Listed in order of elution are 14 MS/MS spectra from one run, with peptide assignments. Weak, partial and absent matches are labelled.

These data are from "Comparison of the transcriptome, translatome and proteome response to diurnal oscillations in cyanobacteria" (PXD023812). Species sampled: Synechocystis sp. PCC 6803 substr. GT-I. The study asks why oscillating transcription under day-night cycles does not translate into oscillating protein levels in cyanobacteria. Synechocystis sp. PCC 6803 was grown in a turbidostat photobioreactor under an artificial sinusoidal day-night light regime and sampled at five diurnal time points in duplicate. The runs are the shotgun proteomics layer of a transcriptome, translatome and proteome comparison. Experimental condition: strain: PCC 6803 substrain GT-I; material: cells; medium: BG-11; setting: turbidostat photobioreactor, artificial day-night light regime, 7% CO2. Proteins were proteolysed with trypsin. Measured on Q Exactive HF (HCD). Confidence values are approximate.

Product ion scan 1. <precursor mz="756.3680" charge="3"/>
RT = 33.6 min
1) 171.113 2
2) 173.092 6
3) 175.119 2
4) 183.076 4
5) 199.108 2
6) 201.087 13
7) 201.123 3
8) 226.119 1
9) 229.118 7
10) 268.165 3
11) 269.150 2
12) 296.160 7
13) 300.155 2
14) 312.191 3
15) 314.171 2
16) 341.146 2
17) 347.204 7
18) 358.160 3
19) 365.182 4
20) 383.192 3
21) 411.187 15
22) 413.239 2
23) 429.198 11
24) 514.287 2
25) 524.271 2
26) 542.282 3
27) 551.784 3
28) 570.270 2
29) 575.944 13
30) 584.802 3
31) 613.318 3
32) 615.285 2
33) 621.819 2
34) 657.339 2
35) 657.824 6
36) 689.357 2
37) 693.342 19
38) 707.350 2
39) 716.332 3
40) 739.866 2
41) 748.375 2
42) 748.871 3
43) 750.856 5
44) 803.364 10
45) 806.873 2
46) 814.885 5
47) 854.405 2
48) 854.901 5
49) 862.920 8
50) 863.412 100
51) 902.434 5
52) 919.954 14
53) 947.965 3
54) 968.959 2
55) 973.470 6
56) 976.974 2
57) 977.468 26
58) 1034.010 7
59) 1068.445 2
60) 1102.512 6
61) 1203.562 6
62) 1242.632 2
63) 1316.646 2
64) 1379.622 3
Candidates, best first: {"EAIDLPQDAPN[Deamidated]RQEVQDTAR": "95%"}
Fragment ions:
863.412,y15^2+
977.468,y17^2+
693.342,y12^2+
411.187,b4-H2O
919.954,y16^2+
201.087,b2
429.198,b4
347.204,y3
229.118,ID internal
1034.010,y18^2+
296.160,b3-H2O
657.824,y11^2+
173.092,a2
750.856,y13^2+
854.901,y15-NH3^2+
814.885,y14^2+
183.076,b2-H2O
551.784,y9^2+
201.123,ID-CO internal
542.282,b5
300.155,AID internal
524.271,b5-H2O
854.405,y15-H2O^2+
514.287,a5
413.239,AIDL internal
341.146,PQD internal
175.119,y1
314.171,b3
689.357,y6
968.959,y17-NH3^2+
226.119,PQ internal

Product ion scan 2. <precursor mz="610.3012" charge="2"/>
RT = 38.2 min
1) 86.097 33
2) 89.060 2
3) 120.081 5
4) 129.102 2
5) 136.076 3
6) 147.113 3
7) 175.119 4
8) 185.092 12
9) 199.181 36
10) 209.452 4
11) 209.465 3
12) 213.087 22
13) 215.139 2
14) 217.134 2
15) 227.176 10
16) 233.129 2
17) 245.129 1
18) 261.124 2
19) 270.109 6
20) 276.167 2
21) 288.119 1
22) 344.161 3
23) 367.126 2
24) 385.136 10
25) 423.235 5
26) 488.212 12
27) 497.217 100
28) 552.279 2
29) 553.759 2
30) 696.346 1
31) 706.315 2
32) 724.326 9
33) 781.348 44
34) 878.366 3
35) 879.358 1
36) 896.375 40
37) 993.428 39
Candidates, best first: {"LLPDGN[Deamidated]GEFTR": "95%"}
Fragment ions:
497.217,y9^2+
781.348,y7
896.375,y8
993.428,y9
199.181,a2
86.097,immonium L/I
213.087,PD internal
185.092,PD-CO internal
488.212,y9-H2O^2+
385.136,PDGN[Deamidated] internal
227.176,b2
724.326,y6
270.109,PDG internal
120.081,immonium F
423.235,y3
175.119,y1
878.366,y8-H2O
553.759,y10^2+
706.315,y6-H2O
552.279,y4
276.167,y2

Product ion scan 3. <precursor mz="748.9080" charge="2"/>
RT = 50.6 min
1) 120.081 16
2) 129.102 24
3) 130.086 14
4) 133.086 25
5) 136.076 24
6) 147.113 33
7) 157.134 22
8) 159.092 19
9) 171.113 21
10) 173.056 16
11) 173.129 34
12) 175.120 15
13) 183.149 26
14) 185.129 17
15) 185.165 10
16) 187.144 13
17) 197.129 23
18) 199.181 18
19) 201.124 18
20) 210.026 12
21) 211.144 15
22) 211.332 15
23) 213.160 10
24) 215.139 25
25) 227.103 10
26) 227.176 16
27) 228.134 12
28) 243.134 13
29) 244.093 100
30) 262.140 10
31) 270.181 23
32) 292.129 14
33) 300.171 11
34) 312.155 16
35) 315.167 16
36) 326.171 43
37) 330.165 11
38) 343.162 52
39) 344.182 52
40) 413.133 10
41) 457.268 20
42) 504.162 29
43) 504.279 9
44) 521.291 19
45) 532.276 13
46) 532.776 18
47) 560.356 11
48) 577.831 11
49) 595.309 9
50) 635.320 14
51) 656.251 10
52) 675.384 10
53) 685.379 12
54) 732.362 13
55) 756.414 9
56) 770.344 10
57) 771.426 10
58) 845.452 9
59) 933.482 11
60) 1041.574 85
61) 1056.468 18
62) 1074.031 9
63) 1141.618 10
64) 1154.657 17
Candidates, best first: {"DGAVLPVLHLN[Deamidated]GYK": "85%"}
Fragment ions:
244.093,b3
1041.574,y9
343.162,b4
147.113,y1
129.102,y1-H2O
136.076,immonium Y
521.291,y9^2+
1154.657,y10
315.167,a4
173.056,b2
130.086,y1-NH3
732.362,y6
228.134,GAV internal
560.356,PVLHL internal
577.831,y10^2+
675.384,PVLHLN[Deamidated] internal
595.309,y5
845.452,y7

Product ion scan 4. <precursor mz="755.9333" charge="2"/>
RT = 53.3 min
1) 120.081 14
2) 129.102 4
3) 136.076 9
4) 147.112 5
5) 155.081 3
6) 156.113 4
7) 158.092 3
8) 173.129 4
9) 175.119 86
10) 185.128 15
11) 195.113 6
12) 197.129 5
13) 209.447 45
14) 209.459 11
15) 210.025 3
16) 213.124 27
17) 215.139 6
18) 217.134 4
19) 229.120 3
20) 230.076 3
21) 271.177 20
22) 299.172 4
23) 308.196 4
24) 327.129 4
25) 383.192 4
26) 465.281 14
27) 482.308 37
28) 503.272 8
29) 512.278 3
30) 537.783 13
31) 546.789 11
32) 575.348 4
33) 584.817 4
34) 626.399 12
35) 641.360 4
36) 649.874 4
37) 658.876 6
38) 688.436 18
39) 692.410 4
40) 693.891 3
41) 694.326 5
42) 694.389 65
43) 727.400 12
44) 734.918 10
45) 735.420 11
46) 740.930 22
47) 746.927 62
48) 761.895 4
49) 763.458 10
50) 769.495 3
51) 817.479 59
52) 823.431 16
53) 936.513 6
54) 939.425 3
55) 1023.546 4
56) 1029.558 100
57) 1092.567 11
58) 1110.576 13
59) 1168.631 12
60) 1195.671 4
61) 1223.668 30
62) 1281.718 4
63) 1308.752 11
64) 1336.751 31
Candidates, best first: {"[Delta:H(2)C(2)]-VSIRPDEISSIIR": "75%"}
Fragment ions:
1029.558,y9
175.119,y1
694.389,b6
746.927,parent-H2O^2+
817.479,y7
482.308,b4
1336.751,b12
1223.668,b11
213.124,b2
271.177,y2-NH3
688.436,y6
823.431,b7
185.128,a2
465.281,b4-NH3
1110.576,b10
1168.631,y10-NH3
1308.752,a12
546.789,b10-H2O^2+
1092.567,b10-H2O
503.272,b9-H2O^2+
195.113,b2-H2O
936.513,b8
584.817,y10-NH3^2+
1281.718,y11-NH3
575.348,y5
649.874,y11^2+
641.360,y11-NH3^2+
308.196,b3-H2O
1023.546,b9
1195.671,a11
158.092,y1-NH3
512.278,b9^2+

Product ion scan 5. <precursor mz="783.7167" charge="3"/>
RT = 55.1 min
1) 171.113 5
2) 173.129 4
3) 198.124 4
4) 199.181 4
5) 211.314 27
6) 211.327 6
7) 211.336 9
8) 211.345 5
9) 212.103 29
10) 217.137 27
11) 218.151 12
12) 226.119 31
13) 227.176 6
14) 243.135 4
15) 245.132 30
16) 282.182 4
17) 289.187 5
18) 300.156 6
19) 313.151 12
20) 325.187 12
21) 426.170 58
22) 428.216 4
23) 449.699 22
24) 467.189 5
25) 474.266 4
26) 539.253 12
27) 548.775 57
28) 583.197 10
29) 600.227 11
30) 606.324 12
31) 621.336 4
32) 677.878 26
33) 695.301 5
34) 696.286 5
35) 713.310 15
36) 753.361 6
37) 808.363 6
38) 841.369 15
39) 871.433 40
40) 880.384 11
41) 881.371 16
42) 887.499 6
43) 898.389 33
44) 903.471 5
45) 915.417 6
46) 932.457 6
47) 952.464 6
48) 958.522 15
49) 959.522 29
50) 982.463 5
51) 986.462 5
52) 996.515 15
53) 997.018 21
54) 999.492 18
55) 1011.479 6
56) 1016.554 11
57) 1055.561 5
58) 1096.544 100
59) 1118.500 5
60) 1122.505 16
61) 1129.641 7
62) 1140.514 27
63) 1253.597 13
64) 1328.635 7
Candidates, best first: {"QGPSN[Deamidated]DIQGLELPQSYFNAAAK": "90%"}
Fragment ions:
1096.544,y10
548.775,y10^2+
871.433,y8
898.389,b9
226.119,PQ internal
1140.514,b11
999.492,y9
881.371,b9-NH3
1122.505,b11-H2O
841.369,b8
713.310,b7
1253.597,b12
218.151,y2
313.151,PQS internal
880.384,b9-H2O
600.227,b6
583.197,b6-NH3
1011.479,b10
300.156,GLE internal
171.113,GL internal
695.301,b7-H2O
467.189,b5-H2O
696.286,b7-NH3
982.463,y9-NH3
289.187,y3
474.266,y5
428.216,QGLE internal
243.135,LE internal
198.124,PQ-CO internal
621.336,y6

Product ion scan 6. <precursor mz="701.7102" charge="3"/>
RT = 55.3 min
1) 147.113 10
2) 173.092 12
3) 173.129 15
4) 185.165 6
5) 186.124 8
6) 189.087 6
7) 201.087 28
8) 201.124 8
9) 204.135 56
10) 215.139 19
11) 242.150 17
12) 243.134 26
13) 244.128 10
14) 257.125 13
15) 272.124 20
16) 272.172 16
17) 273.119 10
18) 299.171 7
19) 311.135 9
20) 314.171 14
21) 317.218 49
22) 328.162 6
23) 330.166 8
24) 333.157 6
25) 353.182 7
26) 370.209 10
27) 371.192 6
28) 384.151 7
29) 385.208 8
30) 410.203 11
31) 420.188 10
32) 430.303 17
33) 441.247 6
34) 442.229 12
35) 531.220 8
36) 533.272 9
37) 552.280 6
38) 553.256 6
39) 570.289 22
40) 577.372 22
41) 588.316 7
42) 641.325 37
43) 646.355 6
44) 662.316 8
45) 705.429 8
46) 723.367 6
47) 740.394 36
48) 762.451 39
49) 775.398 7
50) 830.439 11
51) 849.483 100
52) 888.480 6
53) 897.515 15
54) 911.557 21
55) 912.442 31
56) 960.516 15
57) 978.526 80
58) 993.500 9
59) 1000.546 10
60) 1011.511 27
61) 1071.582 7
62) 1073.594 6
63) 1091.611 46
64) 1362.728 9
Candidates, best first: {"AEIQQAVN[Deamidated]GVLESGQFILGK via the M+1 peak": "90%"}
Fragment ions:
849.483,y8
978.526,y9
204.135,y2
317.218,y3
1091.611,y10
762.451,y7
641.325,b6
740.394,b7
912.442,b9
201.087,b2
1011.511,b10
243.134,EI internal
570.289,b5
577.372,y5
272.124,VN[Deamidated]G internal
215.139,EI-CO internal
242.150,IQ internal
430.303,y4
960.516,y9-H2O
314.171,b3
257.125,QQ internal
173.092,a2
442.229,b4
420.188,SGQF internal
147.113,y1
273.119,SGQ internal
370.209,IQQ internal
1362.728,y13
993.500,b10-H2O
330.166,LES internal
705.429,y6
186.124,y2-H2O
385.208,N[Deamidated]GVL internal
353.182,EIQ-H2O internal
299.171,QAV internal
371.192,EIQ internal
333.157,GQF internal
553.256,b5-NH3
1073.594,y10-H2O
552.280,b5-H2O
328.162,QQA internal
441.247,IQQA internal
723.367,b7-NH3

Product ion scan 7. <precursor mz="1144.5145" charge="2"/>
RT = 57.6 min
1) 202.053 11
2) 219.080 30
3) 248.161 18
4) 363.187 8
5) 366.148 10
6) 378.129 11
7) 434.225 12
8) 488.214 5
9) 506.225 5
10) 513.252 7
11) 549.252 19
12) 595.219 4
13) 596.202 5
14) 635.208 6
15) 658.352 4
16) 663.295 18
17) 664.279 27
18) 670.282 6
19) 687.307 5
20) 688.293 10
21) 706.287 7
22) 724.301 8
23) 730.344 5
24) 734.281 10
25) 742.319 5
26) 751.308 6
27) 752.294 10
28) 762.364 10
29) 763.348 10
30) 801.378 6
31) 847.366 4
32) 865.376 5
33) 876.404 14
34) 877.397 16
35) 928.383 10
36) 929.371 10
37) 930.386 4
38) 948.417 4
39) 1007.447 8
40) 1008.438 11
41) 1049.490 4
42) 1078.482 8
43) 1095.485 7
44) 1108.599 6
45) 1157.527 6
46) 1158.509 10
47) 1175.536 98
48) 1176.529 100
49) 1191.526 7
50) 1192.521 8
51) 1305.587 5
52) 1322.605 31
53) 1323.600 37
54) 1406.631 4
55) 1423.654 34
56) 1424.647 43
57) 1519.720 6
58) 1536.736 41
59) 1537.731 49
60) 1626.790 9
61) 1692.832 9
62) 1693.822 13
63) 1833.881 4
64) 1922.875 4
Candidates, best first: {"AM[Oxidation]FN[Deamidated]DGVLTFPAMNVNDADTK": "90%"}
Fragment ions:
1175.536,y11
1537.731,y14 isotope
1424.647,y13 isotope
1536.736,y14
1323.600,y12 isotope
1423.654,y13
1322.605,y12
219.080,b2
549.252,y5
663.295,y6
248.161,y2
876.404,y8
1693.822,y16 isotope
434.225,y4
378.129,FN[Deamidated]D internal
1158.509,y11-NH3
688.293,b7-CH4SO
762.364,y7
366.148,b3
734.281,b7-H2O
752.294,b7
1692.832,y16
1007.447,y9
724.301,a7
1078.482,y10
363.187,y3
1095.485,b10-H2O
513.252,PAMNV internal
801.378,b8-CH4SO
635.208,b6-H2O
1519.720,y14-NH3
1157.527,y11-H2O
865.376,b8
596.202,b5
1305.587,y12-NH3
948.417,b9-H2O
1922.875,y18
1406.631,y13-NH3
1049.490,b10-CH4SO
847.366,b8-H2O

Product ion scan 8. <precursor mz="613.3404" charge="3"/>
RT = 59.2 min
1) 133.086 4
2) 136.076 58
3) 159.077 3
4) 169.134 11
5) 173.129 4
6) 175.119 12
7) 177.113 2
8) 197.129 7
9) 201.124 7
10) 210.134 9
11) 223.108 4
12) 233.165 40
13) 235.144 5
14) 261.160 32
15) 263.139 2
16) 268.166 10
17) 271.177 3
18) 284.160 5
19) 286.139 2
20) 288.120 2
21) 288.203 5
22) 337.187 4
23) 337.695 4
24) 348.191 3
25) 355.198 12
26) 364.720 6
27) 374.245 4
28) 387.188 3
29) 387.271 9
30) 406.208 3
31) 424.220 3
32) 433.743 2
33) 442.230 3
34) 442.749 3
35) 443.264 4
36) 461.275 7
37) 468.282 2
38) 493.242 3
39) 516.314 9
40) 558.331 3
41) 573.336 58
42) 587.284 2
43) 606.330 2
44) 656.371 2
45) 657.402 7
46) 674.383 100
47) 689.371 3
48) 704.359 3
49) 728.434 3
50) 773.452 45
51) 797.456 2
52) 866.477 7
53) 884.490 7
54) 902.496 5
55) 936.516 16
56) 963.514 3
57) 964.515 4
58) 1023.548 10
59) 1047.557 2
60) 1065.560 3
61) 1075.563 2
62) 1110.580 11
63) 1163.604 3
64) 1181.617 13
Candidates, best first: {"FLLSPVASSYVTGEVLR": "99%"}
Fragment ions:
674.383,y6
136.076,immonium Y
573.336,y5
773.452,y7
233.165,a2
261.160,b2
936.516,y8
1181.617,y11
175.119,y1
355.198,SPVA internal
1110.580,y10
169.134,PV-CO internal
268.166,PVA internal
1023.548,y9
516.314,y4
387.271,y3
197.129,PV internal
461.275,b4
884.490,b9-H2O
657.402,b6
201.124,LS internal
235.144,YV-CO internal
284.160,SPV internal
902.496,b9
288.203,y2
337.695,y6^2+
173.129,LS-CO internal
443.264,b4-H2O
374.245,b3
728.434,b7
159.077,AS internal
1163.604,y11-H2O
271.177,y2-NH3
558.331,b5
1065.560,b10
387.188,VTGE internal
442.230,PVASS internal
689.371,y13^2+
656.371,y6-H2O
288.120,TGE internal
797.456,b8-H2O
286.139,GEV internal
263.139,YV internal
1047.557,b10-H2O

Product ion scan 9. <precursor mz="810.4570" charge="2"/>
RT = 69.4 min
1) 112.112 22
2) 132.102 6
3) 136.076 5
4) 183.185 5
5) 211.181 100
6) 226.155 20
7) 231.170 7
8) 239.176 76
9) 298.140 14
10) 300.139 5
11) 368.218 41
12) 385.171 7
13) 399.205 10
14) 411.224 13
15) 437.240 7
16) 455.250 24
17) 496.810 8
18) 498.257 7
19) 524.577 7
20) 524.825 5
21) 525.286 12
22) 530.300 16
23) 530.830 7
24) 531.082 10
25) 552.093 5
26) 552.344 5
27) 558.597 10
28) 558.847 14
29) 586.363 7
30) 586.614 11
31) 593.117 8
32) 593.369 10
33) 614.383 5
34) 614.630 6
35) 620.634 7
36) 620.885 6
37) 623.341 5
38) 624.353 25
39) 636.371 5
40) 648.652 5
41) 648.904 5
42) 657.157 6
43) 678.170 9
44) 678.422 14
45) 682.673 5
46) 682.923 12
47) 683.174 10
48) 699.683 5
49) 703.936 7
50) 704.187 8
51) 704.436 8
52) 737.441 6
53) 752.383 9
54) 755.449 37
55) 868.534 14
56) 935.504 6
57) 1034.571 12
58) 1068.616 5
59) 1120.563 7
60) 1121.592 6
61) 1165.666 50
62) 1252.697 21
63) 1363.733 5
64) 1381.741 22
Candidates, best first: {"[Delta:H(2)C(2)]-VLESPAELPKPMAVI": "85%"}
Fragment ions:
211.181,a2
239.176,b2
1165.666,y11
368.218,b3
755.449,y7
624.353,PKPMAV internal
455.250,b4
1381.741,y13
1252.697,y12
226.155,PK internal
530.300,y5
298.140,PAE internal
868.534,y8
411.224,PAEL internal
525.286,PKPMA internal
399.205,PMAV internal
752.383,b7
437.240,b4-H2O
385.171,ESPA internal
231.170,y2
132.102,y1
1068.616,y10
623.341,b6
1363.733,y13-H2O
300.139,PMA internal
636.371,PAELPK internal

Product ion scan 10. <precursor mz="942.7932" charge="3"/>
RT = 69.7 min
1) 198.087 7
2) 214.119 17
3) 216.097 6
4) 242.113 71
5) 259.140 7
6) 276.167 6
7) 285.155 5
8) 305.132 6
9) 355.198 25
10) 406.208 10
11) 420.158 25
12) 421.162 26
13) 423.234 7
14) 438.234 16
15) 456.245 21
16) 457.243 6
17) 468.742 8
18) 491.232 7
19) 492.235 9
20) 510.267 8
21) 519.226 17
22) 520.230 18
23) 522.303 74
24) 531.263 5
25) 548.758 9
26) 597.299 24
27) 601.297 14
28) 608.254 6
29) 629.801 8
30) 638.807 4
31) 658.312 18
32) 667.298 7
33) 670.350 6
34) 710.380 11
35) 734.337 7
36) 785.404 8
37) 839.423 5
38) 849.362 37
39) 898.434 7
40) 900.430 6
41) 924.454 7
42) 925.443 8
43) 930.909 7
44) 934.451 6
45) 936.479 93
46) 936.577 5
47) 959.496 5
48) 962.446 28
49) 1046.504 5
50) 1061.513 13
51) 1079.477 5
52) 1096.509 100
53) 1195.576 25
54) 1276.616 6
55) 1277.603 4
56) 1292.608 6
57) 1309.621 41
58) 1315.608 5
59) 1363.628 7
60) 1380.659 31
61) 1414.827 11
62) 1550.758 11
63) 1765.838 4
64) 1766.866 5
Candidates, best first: {"[Delta:H(2)C(2)]-SQLTYDDIVNTGLANVC[Carbamidomethyl]PEISSFTR": "75%"}
Fragment ions:
1096.509,y9
936.479,y8
242.113,b2
1309.621,y11
849.362,b7
1380.659,y12
962.446,b8
355.198,b3
1195.576,y10
597.299,y5
456.245,b4
214.119,a2
438.234,b4-H2O
601.297,b5-H2O
1061.513,b9
1550.758,y14
710.380,y6
406.208,y3-NH3
548.758,y9^2+
468.742,y8^2+
510.267,y4
198.087,NT-H2O internal
423.234,y3
924.454,y17-NH3^2+
259.140,y2-NH3
734.337,b6
1363.628,y12-NH3
1276.616,b11
934.451,a8
216.097,NT internal
276.167,y2
839.423,y7
1315.608,b12-H2O
285.155,ANV internal
1079.477,y9-NH3
1765.838,y16

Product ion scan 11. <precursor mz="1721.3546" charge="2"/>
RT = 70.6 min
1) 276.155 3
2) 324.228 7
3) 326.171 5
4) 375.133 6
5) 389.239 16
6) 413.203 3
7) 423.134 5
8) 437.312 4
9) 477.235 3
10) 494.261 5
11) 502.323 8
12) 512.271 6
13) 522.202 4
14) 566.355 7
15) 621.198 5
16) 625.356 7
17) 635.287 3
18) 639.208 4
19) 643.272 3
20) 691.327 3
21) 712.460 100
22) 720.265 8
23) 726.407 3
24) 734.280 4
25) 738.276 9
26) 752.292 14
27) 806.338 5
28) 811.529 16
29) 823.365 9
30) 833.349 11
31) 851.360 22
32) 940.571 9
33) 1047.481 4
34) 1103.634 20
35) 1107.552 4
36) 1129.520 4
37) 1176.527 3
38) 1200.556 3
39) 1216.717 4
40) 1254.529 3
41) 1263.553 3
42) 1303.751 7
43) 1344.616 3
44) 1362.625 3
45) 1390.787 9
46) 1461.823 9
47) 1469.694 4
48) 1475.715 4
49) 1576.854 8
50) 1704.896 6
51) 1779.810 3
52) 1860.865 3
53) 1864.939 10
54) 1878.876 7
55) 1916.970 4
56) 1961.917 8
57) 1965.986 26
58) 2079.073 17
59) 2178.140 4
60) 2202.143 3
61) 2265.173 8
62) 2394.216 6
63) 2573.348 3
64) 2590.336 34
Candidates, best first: {"LSEFC[Carbamidomethyl]DVPVESVITC[Carbamidomethyl]QDASSIYEVPLILEK via the M+1 peak": "99%"}
Fragment ions:
712.460,y6
2590.336,y23
1965.986,y17
851.360,b7
1103.634,y9
2079.073,y18
389.239,y3
811.529,y7
752.292,b6
833.349,b7-H2O
1864.939,y16
940.571,y8
1461.823,y13
823.365,a7
1390.787,y12
2265.173,y20
1576.854,y14
502.323,y4
1303.751,y11
324.228,PLI internal
566.355,PLILE internal
625.356,PVESVI internal
1704.896,y15
2394.216,y21
375.133,C[Carbamidomethyl]DV internal
512.271,PVESV internal
423.134,FC[Carbamidomethyl]D internal
326.171,PVE internal
1047.481,b9
2178.140,y19
437.312,PLIL internal
1216.717,y10
1475.715,b13
522.202,FC[Carbamidomethyl]DV internal
734.280,b6-H2O
276.155,y2
1344.616,b12-H2O
1362.625,b12
1176.527,b10
413.203,PVES internal
477.235,b4
1263.553,b11

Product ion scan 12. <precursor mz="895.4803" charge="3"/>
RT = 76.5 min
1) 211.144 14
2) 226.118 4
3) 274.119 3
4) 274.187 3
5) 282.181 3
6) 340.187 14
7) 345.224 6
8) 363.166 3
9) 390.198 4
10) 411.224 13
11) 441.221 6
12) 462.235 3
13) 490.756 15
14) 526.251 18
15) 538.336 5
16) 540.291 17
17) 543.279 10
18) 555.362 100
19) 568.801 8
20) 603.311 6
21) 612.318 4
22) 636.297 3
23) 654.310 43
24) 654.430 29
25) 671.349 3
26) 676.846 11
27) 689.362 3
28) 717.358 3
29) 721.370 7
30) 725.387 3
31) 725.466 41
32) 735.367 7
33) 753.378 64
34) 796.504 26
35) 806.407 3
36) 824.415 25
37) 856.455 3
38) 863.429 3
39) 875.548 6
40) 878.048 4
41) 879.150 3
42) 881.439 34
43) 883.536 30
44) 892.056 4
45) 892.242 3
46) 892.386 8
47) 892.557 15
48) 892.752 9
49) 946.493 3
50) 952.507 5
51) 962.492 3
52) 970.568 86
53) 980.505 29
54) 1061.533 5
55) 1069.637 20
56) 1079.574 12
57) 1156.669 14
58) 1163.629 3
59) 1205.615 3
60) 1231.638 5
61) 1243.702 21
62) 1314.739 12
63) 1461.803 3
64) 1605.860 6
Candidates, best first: {"[Delta:H(2)C(2)]-LAEADQVAGVVGSFASSVSSAAVPIAVR": "85%"}
Fragment ions:
555.362,y5
970.568,y10
753.378,b7
654.310,b6
725.466,y7
881.439,b9
883.536,y9
980.505,b10
654.430,y6
796.504,y8
824.415,b8
1243.702,y13
1069.637,y11
526.251,b5
340.187,b3
211.144,b2
1156.669,y12
411.224,b4
1079.574,b11
1314.739,y14
735.367,b7-H2O
345.224,y3
1605.860,y17
538.336,y5-NH3
952.507,a10
636.297,b6-H2O
1461.803,y15
806.407,b8-H2O
1205.615,b13-H2O
725.387,a7
363.166,GSFA internal
962.492,b10-H2O
274.187,y2
282.181,PIA internal
863.429,b9-H2O

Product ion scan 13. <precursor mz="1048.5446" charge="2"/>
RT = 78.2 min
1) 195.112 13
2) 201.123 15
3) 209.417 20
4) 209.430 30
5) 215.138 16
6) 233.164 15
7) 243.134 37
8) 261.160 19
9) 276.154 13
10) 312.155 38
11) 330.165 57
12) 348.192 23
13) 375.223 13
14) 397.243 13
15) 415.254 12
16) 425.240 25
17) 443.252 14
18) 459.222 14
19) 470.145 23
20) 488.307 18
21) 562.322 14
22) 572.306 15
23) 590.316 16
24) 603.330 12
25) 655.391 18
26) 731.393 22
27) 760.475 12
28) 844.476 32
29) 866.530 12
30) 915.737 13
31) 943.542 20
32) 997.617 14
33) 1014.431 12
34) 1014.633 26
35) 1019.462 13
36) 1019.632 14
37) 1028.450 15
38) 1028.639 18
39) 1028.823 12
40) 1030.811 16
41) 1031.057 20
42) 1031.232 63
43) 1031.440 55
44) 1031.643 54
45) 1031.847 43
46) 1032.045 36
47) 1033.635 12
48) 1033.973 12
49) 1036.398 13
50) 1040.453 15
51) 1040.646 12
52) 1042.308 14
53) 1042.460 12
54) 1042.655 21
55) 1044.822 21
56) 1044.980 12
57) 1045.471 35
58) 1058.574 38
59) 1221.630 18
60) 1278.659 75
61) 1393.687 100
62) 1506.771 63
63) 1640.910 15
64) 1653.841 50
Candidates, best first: {"LESLFLN[Deamidated]GYDVLQDLVEK": "90%"}
Fragment ions:
1393.687,y12
1278.659,y11
1506.771,y13
330.165,b3
1653.841,y14
1058.574,y9
312.155,b3-H2O
243.134,b2
844.476,y7
425.240,b4-H2O
348.192,SLF internal
731.393,y6
943.542,y8
261.160,LF internal
1221.630,y10
488.307,y4
590.316,b5
215.138,a2
201.123,SL internal
233.164,LF-CO internal
572.306,b5-H2O
443.252,b4
562.322,a5
276.154,y2
375.223,y3
415.254,a4
603.330,y5

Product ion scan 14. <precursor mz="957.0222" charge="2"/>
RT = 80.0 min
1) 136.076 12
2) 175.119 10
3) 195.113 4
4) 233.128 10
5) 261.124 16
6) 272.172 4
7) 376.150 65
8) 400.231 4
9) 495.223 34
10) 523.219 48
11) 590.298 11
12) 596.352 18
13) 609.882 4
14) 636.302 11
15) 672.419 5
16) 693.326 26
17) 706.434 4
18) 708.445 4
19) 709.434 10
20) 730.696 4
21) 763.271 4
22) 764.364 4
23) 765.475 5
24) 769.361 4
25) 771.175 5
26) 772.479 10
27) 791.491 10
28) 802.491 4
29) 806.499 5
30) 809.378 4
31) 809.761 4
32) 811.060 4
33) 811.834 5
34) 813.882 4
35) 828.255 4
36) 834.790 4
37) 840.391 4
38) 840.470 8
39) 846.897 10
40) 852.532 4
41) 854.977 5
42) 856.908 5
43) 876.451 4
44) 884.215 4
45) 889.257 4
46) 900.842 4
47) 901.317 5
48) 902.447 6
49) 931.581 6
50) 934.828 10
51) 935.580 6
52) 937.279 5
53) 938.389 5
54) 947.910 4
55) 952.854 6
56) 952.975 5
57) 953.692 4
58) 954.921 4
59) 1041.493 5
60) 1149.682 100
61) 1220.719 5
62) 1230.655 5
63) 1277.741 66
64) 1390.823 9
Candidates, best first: {"[Delta:H(2)C(2)]-YADFIGAPLVMLPVQPR": "90%"}
Fragment ions:
1149.682,y10
1277.741,y12
376.150,b3
523.219,b4
495.223,a4
693.326,b6
596.352,y5
261.124,b2
136.076,immonium Y
636.302,b5
175.119,y1
709.434,y6
233.128,a2
1390.823,y13
840.470,y7
1220.719,y11
272.172,y2
764.364,b7
400.231,y3